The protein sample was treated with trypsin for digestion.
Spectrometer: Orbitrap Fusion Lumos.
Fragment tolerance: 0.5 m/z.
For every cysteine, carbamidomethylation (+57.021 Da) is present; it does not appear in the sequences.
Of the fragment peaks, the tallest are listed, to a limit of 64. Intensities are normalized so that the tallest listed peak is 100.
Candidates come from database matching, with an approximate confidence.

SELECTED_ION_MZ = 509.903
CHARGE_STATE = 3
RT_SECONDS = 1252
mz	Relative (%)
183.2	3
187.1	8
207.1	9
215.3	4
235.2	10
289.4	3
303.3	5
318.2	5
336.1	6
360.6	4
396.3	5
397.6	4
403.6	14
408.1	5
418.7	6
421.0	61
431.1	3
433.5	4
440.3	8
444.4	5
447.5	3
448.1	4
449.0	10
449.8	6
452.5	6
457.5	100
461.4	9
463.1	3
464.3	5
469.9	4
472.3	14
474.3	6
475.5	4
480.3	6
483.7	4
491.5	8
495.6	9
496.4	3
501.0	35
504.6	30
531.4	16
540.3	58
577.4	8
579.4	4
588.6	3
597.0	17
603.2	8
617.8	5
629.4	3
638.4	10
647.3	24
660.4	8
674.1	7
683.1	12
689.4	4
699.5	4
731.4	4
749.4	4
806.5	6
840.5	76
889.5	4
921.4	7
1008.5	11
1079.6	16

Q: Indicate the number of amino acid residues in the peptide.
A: Residue count: 15.

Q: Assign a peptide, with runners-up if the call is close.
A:
1) YATIASDGGDHHAGR | 0.99

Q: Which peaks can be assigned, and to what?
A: 540.3 -> y11++, 647.3 -> y13++, 597.0 -> y12++, 1079.6 -> y11+, 531.4 -> y11-H2O++, 403.6 -> y8++ or b12-H2O+++, 683.1 -> y14++, 1008.5 -> y10+, 638.4 -> y13-H2O++, 235.2 -> b2+, 207.1 -> a2+, 461.4 -> y9++, 577.4 -> y5+, 440.3 -> y4+, 921.4 -> y9+, 806.5 -> y8+, 336.1 -> b3+, 303.3 -> y3+, 318.2 -> b3-H2O+, 731.4 -> y7-H2O+, 579.4 -> a6+, 749.4 -> y7+

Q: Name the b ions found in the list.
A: b2 and b3.

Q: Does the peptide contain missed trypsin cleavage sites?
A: None.

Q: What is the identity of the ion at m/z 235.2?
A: For m/z 235.2, the assignment is b2+: the first 2 residues (YA), charge 1+.

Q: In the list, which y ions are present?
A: y3, y4, y5, y7, y8, y9, y10, y11, y12, y13 and y14.